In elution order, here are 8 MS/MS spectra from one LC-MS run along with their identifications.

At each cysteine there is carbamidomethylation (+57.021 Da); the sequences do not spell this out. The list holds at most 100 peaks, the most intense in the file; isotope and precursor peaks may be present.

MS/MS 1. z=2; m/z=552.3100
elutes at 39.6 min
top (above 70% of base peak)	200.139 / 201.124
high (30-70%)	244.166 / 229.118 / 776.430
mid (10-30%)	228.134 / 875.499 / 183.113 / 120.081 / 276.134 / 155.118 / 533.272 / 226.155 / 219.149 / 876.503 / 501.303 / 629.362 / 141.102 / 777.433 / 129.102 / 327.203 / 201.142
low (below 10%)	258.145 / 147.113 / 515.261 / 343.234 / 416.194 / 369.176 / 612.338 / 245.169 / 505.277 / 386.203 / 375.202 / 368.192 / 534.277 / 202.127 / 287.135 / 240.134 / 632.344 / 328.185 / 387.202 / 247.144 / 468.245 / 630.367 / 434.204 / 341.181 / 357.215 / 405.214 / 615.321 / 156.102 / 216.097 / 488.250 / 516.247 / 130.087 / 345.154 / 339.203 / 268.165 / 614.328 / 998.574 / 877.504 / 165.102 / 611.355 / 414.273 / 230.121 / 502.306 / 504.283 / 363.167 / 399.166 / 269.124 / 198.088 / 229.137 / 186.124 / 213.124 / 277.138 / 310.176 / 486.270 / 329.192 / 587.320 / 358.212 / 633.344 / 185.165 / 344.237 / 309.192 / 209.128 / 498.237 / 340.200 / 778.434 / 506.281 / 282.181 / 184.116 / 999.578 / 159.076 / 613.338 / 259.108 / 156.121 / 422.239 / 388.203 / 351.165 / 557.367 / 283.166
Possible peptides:
1. N[+0.9840]IVFQSAVPK (confidence 0.90)
2. NIVFQSAVPK selected as M+1 (confidence 0.05)
Either deamidation, or the instrument picked a heavier isotope.
Molecular formula: C51H82N12O15; Precursor error: +2.9 ppm
Identified fragments (top candidate): 120.081 immonium F; 129.102 y1-H2O; 130.087 y1-NH3; 147.113 y1; 159.076 internal-SA; 198.088 internal-QS-H2O; 201.124 a2; 202.127 a2 isotope; 216.097 internal-QS; 219.149 internal-VF-CO; 226.155 y2-H2O; 229.118 b2; 230.121 b2 isotope; 240.134 internal-SAV-H2O; 244.166 y2; 245.169 y2 isotope; 247.144 internal-VF; 258.145 internal-SAV; 268.165 internal-AVP; 269.124 internal-QSA-H2O; 276.134 internal-FQ; 277.138 internal-FQ isotope; 287.135 internal-QSA; 310.176 b3-H2O; 328.185 b3; 343.234 y3; 344.237 y3 isotope; 345.154 internal-FQS-H2O; 363.167 internal-FQS; 375.202 internal-VFQ; 386.203 internal-QSAV; 414.273 y4; 434.204 internal-FQSA; 501.303 y5; 502.306 y5 isotope; 611.355 y6-H2O; 612.338 y6-NH3; 613.338 y6-NH3 isotope; 629.362 y6; 630.367 y6 isotope; 776.430 y7; 777.433 y7 isotope; 778.434 y7 2nd isotope; 875.499 y8; 876.503 y8 isotope; 877.504 y8 2nd isotope

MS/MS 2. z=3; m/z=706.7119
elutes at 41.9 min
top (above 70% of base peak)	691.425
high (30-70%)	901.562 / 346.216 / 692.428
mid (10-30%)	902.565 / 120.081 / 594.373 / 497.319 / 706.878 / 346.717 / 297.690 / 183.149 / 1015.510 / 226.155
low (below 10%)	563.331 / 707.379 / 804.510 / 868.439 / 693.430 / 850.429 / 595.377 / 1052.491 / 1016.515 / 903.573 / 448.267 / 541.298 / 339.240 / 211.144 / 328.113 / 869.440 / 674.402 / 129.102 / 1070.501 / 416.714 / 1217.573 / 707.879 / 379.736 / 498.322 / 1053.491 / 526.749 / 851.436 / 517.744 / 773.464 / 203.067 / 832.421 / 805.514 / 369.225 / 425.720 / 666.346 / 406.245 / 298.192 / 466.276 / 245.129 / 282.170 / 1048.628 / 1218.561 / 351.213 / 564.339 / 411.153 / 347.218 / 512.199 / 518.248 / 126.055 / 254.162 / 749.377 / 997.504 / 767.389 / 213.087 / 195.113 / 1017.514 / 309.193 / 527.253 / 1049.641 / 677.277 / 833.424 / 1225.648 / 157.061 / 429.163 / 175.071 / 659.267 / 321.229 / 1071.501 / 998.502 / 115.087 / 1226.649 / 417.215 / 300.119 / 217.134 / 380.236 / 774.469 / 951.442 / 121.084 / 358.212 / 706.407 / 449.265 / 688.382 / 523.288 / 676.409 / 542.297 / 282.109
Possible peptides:
1. SDPKLPDDTTFPLPPPRPK (confidence 0.99)
Molecular formula: C97H152N24O29; Precursor error: -0.9 ppm
Identified fragments: 120.081 immonium F; 121.084 immonium F isotope; 129.102 y1-H2O; 175.071 a2; 183.149 internal-LP-CO; 195.113 internal-PP; 203.067 b2; 211.144 internal-LP; 213.087 internal-DP; 217.134 internal-FP-CO; 226.155 y2-H2O; 245.129 internal-FP; 254.162 internal-PR; 282.109 b3-H2O; 297.690 y5 2+; 298.192 y5 2+ isotope; 300.119 b3; 328.113 internal-PDD; 339.240 internal-PKL; 346.216 y6 2+; 346.717 y6 2+ isotope; 347.218 y6 2+ 2nd isotope; 351.213 internal-PPR; 358.212 internal-FPL; 429.163 internal-PDDT; 448.267 internal-PPPR; 497.319 y4; 498.322 y4 isotope; 523.288 b5-H2O; 526.749 b10-H2O 2+; 527.253 b10-H2O 2+ isotope; 541.298 b5; 542.297 b5 isotope; 594.373 y5; 595.377 y5 isotope; 666.346 internal-PKLPDD; 674.402 y6-NH3; 677.277 internal-PDDTTF; 691.425 y6; 692.428 y6 isotope; 693.430 y6 2nd isotope; 804.510 y7; 805.514 y7 isotope; 901.562 y8; 902.565 y8 isotope; 903.573 y8 2nd isotope; 951.442 b9-H2O; 1048.628 y9; 1052.491 b10-H2O; 1053.491 b10-H2O isotope; 1070.501 b10; 1071.501 b10 isotope; 1217.573 b11

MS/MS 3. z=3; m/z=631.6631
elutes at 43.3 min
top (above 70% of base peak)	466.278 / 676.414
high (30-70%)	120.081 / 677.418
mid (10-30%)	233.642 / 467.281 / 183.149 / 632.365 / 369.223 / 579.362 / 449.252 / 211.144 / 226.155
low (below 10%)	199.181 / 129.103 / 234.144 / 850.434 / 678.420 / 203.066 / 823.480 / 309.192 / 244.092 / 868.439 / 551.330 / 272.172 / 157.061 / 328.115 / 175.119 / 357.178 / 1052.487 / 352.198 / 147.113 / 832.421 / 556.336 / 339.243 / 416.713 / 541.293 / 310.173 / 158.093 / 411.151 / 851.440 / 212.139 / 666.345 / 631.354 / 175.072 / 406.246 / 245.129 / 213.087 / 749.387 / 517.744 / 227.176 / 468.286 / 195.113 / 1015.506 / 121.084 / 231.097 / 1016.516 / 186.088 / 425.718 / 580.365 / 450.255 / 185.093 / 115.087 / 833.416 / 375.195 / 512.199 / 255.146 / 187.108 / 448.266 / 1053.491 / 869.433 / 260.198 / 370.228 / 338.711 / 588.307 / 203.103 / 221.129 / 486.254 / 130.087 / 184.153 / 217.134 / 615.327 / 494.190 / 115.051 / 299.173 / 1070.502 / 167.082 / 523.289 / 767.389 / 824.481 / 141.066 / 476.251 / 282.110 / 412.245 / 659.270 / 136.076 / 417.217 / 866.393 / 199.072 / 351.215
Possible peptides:
1. SDPKLPDDTTFPLPPPR (confidence 0.99)
Molecular formula: C86H133N21O27; Precursor error: -0.3 ppm
Identified fragments: 120.081 immonium F; 121.084 immonium F isotope; 158.093 y1-NH3; 175.072 a2; 175.119 y1; 183.149 internal-LP-CO; 184.153 internal-LP-CO isotope; 185.093 internal-DP-CO; 195.113 internal-PP; 203.066 b2; 203.103 internal-TT; 211.144 internal-LP; 213.087 internal-DP; 217.134 internal-FP-CO; 226.155 internal-PK; 233.642 y4 2+; 234.144 y4 2+ isotope; 245.129 internal-FP; 255.146 y2-NH3; 272.172 y2; 282.110 b3-H2O; 328.115 internal-PDD; 338.711 y6 2+; 351.215 y3-H2O; 352.198 y3-NH3; 369.223 y3; 370.228 y3 isotope; 412.245 y7 2+; 448.266 y4-H2O; 449.252 y4-NH3; 450.255 y4-NH3 isotope; 466.278 y4; 467.281 y4 isotope; 468.286 y4 2nd isotope; 523.289 b5-H2O; 541.293 b5; 579.362 y5; 580.365 y5 isotope; 666.345 internal-PKLPDD; 676.414 y6; 677.418 y6 isotope; 678.420 y6 2nd isotope; 823.480 y7; 824.481 y7 isotope; 1052.487 b10-H2O; 1053.491 b10-H2O isotope; 1070.502 b10

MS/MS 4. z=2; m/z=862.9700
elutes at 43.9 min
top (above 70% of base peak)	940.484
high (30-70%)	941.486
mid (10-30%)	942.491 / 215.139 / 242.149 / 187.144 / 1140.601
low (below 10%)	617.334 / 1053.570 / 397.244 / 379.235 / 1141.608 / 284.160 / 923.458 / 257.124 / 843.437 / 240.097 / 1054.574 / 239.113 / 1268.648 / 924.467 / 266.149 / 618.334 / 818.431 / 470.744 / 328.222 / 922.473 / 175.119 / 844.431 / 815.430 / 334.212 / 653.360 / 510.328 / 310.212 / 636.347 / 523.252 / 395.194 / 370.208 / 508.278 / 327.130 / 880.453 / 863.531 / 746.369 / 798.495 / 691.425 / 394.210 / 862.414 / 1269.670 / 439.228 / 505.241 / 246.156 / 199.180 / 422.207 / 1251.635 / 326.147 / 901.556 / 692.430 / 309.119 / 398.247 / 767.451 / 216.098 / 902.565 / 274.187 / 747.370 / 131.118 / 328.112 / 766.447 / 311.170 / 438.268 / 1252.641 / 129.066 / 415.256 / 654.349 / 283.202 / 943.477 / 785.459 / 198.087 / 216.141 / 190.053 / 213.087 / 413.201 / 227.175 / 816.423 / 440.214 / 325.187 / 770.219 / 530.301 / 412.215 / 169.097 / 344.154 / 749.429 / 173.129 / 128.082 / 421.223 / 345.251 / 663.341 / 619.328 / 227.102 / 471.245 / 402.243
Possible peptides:
1. TLLQQSLPPESQQVR selected as M+1 (confidence 0.90)
Molecular formula: C74H126N22O25
Identified fragments: 175.119 y1; 187.144 a2; 198.087 internal-QS-H2O; 199.180 internal-LL-CO; 215.139 b2; 216.098 internal-QS; 216.141 b2 isotope; 227.102 internal-PE; 227.175 internal-LL; 242.149 internal-LQ; 257.124 internal-QQ; 274.187 y2; 310.212 b3-H2O; 326.147 internal-QQS-H2O; 328.222 b3; 344.154 internal-QQS; 370.208 internal-LQQ; 402.243 y3; 438.268 b4-H2O; 470.744 y8 2+; 471.245 y8 2+ isotope; 530.301 y4; 617.334 y5; 618.334 y5 isotope; 653.360 b6-H2O; 654.349 b6-NH3; 766.447 b7-H2O; 767.451 b7-H2O isotope; 843.437 y7; 922.473 y8-H2O; 923.458 y8-NH3; 924.467 y8-NH3 isotope; 940.484 y8; 941.486 y8 isotope; 942.491 y8 2nd isotope; 1053.570 y9; 1054.574 y9 isotope; 1140.601 y10; 1141.608 y10 isotope; 1251.635 y11-NH3; 1252.641 y11-NH3 isotope; 1268.648 y11

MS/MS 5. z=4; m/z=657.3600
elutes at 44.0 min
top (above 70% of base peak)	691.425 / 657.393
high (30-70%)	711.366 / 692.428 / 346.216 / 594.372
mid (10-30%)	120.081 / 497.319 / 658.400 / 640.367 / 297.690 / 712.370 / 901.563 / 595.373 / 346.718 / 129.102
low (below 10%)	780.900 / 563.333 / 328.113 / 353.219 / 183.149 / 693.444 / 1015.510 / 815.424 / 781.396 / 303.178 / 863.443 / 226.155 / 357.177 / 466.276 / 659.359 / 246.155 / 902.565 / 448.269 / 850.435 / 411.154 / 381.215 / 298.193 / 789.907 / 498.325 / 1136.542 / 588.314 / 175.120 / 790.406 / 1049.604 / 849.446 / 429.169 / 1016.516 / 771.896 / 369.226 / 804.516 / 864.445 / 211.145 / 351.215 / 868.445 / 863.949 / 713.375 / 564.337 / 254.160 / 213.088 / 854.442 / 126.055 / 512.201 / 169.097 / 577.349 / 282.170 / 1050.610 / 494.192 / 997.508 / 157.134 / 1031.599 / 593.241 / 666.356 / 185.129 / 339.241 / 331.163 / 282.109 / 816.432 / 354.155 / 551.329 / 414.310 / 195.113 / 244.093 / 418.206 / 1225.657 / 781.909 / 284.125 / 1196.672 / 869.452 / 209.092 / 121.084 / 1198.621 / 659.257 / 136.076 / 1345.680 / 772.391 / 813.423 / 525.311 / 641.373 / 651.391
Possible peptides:
1. [-17.0265]-QGIVKSDPKLPDDTTFPLPPPRPK (confidence 0.90)
Molecular formula: C121H192N30O35; Precursor error: -2.2 ppm
Identified fragments: 120.081 immonium F; 121.084 immonium F isotope; 129.102 y1-H2O; 183.149 internal-LP-CO; 195.113 internal-PP; 211.145 internal-LP; 213.088 internal-DP; 226.155 y2-H2O; 246.155 b5-H2O 2+; 254.160 internal-PR; 297.690 y5 2+; 298.193 y5 2+ isotope; 328.113 internal-PDD; 331.163 internal-KSD; 339.241 internal-PKL; 346.216 y6 2+; 346.718 y6 2+ isotope; 351.215 internal-PPR; 353.219 a4; 381.215 b4; 448.269 internal-PPPR; 497.319 y4; 498.325 y4 isotope; 525.311 b10 2+; 577.349 y5-NH3; 594.372 y5; 595.373 y5 isotope; 658.400 internal-PLPPPR; 691.425 y6; 692.428 y6 isotope; 711.366 b7; 712.370 b7 isotope; 713.375 b7 2nd isotope; 780.900 b15-H2O 2+; 781.396 b15-H2O 2+ isotope; 789.907 b15 2+; 790.406 b15 2+ isotope; 804.516 y7; 854.442 b16-H2O 2+; 863.443 b16 2+; 863.949 b16 2+ isotope; 864.445 b16 2+ 2nd isotope; 901.563 y8; 902.565 y8 isotope; 1031.599 b10-H2O; 1049.604 b10; 1050.610 b10 isotope

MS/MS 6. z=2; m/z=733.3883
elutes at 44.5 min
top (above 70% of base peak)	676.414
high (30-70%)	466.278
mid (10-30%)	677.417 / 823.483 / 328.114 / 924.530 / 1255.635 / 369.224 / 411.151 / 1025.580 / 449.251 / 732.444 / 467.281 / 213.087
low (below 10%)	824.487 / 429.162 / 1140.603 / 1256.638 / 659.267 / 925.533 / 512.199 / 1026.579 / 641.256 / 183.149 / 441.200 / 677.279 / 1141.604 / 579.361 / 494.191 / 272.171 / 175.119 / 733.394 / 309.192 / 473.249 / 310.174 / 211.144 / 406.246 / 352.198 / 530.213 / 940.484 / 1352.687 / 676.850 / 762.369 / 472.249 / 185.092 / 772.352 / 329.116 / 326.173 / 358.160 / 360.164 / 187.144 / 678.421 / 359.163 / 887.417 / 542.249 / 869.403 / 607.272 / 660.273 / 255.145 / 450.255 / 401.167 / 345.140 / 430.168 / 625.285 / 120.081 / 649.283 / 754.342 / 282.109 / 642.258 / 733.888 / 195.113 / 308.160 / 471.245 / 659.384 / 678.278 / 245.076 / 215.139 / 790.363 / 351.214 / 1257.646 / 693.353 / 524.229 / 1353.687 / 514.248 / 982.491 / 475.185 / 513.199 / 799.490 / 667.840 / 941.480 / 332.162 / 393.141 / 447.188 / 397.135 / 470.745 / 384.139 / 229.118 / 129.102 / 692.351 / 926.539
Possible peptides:
1. LPDDTTFPLPPPR (confidence 0.99)
Molecular formula: C68H104N16O20; Precursor error: +0.5 ppm
Identified fragments: 120.081 immonium F; 175.119 y1; 183.149 a2; 185.092 internal-PD-CO; 195.113 internal-PP; 211.144 b2; 213.087 internal-PD; 255.145 y2-NH3; 272.171 y2; 308.160 b3-H2O; 326.173 b3; 328.114 internal-PDD; 329.116 internal-PDD isotope; 351.214 y3-H2O; 352.198 y3-NH3; 369.224 y3; 429.162 internal-PDDT; 430.168 internal-PDDT isotope; 441.200 b4; 449.251 y4-NH3; 450.255 y4-NH3 isotope; 466.278 y4; 467.281 y4 isotope; 514.248 a5; 530.213 internal-PDDTT; 542.249 b5; 579.361 y5; 625.285 b6-H2O; 659.384 y6-NH3; 667.840 y12-H2O 2+; 676.414 y6; 676.850 y12 2+; 677.279 internal-PDDTTF; 677.417 y6 isotope; 678.278 internal-PDDTTF isotope; 678.421 y6 2nd isotope; 733.394 parent 2+; 762.369 a7; 772.352 b7-H2O; 790.363 b7; 823.483 y7; 824.487 y7 isotope; 869.403 b8-H2O; 887.417 b8; 924.530 y8; 925.533 y8 isotope; 926.539 y8 2nd isotope; 982.491 b9-H2O; 1025.580 y9; 1026.579 y9 isotope; 1140.603 y10; 1141.604 y10 isotope; 1255.635 y11; 1256.638 y11 isotope; 1257.646 y11 2nd isotope; 1352.687 y12; 1353.687 y12 isotope

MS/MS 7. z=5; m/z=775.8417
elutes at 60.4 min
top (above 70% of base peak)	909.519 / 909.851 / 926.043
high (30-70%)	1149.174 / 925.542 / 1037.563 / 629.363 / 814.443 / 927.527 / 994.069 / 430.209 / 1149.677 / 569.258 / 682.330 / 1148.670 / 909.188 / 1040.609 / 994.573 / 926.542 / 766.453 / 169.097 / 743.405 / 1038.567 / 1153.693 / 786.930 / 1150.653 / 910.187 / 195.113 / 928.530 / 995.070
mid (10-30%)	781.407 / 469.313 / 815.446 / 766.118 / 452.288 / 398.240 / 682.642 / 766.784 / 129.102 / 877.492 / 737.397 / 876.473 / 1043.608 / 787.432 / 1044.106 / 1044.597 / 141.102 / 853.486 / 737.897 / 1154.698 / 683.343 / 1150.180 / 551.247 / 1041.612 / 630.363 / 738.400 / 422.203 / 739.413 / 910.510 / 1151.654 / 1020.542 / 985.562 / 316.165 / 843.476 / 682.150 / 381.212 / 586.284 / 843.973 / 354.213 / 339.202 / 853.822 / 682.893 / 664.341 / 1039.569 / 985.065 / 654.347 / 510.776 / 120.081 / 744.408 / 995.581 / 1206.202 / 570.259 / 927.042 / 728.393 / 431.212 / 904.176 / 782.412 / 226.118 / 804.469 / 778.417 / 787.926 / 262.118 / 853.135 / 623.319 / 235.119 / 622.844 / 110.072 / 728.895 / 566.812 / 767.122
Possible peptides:
1. VKLQPPSGTELPAFNPIVHPSAITQVLLLANPQKEK (confidence 0.99)
Molecular formula: C178H292N46O50; Precursor error: +0.0 ppm
Identified fragments: 110.072 immonium H; 120.081 immonium F; 129.102 y1-H2O; 141.102 internal-PA-CO; 169.097 internal-PA; 195.113 internal-PP; 226.118 internal-QP; 235.119 internal-HP; 262.118 internal-FN; 316.165 internal-PAF; 339.202 internal-LQP; 354.213 internal-PQK; 430.209 internal-PAFN; 431.212 internal-PAFN isotope; 452.288 b4-NH3; 469.313 b4; 510.776 b10-NH3 2+; 569.258 internal-PPSGTE; 570.259 internal-PPSGTE isotope; 629.363 y5; 630.363 y5 isotope; 737.397 b21 3+; 743.405 y6; 744.408 y6 isotope; 766.118 y21 3+; 766.453 y21 3+ isotope; 766.784 y21 3+ 2nd isotope; 767.122 y21 3+ 3rd isotope; 814.443 y7; 815.446 y7 isotope; 909.188 y25 3+; 909.519 y8-H2O; 910.510 y8-NH3; 925.542 y17 2+; 926.043 y17 2+ isotope; 926.542 y17 2+ 2nd isotope; 927.042 y17 2+ 3rd isotope; 927.527 y8; 928.530 y8 isotope; 985.065 y18-H2O 2+; 985.562 y18-H2O 2+ isotope; 994.069 y18 2+; 994.573 y18 2+ isotope; 995.070 y18 2+ 2nd isotope; 995.581 y18 2+ 3rd isotope; 1020.542 b10-NH3; 1037.563 b10; 1038.567 b10 isotope; 1039.569 b10 2nd isotope; 1040.609 y9; 1041.612 y9 isotope; 1043.608 y19 2+; 1044.106 y19 2+ isotope; 1148.670 y21 2+; 1149.174 y21 2+ isotope; 1149.677 y21 2+ 2nd isotope; 1150.180 y21 2+ 3rd isotope; 1150.653 b11; 1151.654 b11 isotope; 1153.693 y10; 1154.698 y10 isotope

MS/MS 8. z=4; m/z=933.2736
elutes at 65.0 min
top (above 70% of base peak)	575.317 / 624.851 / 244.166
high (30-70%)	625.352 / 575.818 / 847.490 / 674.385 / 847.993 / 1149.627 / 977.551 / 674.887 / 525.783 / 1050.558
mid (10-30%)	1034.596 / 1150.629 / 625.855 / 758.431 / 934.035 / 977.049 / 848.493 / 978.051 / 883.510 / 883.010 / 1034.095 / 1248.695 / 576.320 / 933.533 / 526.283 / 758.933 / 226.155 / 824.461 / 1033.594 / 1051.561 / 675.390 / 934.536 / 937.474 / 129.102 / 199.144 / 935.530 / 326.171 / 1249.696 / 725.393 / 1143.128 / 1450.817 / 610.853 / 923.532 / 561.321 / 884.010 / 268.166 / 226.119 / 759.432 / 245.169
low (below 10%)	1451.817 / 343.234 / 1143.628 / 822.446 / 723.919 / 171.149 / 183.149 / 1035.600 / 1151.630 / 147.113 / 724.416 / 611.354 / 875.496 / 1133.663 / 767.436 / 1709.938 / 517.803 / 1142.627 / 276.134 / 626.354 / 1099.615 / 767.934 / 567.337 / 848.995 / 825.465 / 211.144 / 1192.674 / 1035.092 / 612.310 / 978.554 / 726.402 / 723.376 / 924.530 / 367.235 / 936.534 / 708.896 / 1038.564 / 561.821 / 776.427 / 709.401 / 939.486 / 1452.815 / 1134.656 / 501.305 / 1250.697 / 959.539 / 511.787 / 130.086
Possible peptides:
1. DPLPGRSDVLVVVVSMLSTAPQPIRNIVFQSAVPK (confidence 0.98)
Molecular formula: C168H281N45O48S; Precursor error: +0.0 ppm
Identified fragments: 129.102 y1-H2O; 130.086 y1-NH3; 147.113 y1; 171.149 internal-VV-CO; 183.149 internal-PL-CO; 199.144 internal-VV; 211.144 internal-PL; 226.119 internal-PQ; 226.155 y2-H2O; 244.166 y2; 245.169 y2 isotope; 268.166 internal-LPG; 276.134 internal-FQ; 326.171 b3; 343.234 y3; 501.305 y5; 525.783 b10 2+; 526.283 b10 2+ isotope; 575.317 b11 2+; 575.818 b11 2+ isotope; 576.320 b11 2+ 2nd isotope; 612.310 internal-PGRSDV; 624.851 b12 2+; 625.352 b12 2+ isotope; 625.855 b12 2+ 2nd isotope; 626.354 b12 2+ 3rd isotope; 674.385 b13 2+; 674.887 b13 2+ isotope; 675.390 b13 2+ 2nd isotope; 723.376 b7; 723.919 b14 2+; 724.416 b14 2+ isotope; 767.436 b15 2+; 767.934 b15 2+ isotope; 776.427 y7; 847.490 y15 2+; 847.993 y15 2+ isotope; 848.493 y15 2+ 2nd isotope; 848.995 y15 2+ 3rd isotope; 875.496 y8; 883.010 y16 2+; 883.510 y16 2+ isotope; 884.010 y16 2+ 2nd isotope; 937.474 b9; 977.049 y18 2+; 977.551 y18 2+ isotope; 978.051 y18 2+ 2nd isotope; 978.554 y18 2+ 3rd isotope; 1033.594 y19 2+; 1034.095 y19 2+ isotope; 1034.596 y19 2+ 2nd isotope; 1035.092 y19 2+ 3rd isotope; 1050.558 b10; 1051.561 b10 isotope; 1142.627 y21 2+; 1143.128 y21 2+ isotope; 1143.628 y21 2+ 2nd isotope; 1149.627 b11; 1150.629 b11 isotope; 1151.630 b11 2nd isotope; 1248.695 b12; 1249.696 b12 isotope; 1250.697 b12 2nd isotope

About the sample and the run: In terms of species, the sample is from Homo sapiens. Digested with trypsin. Dissociation method: HCD.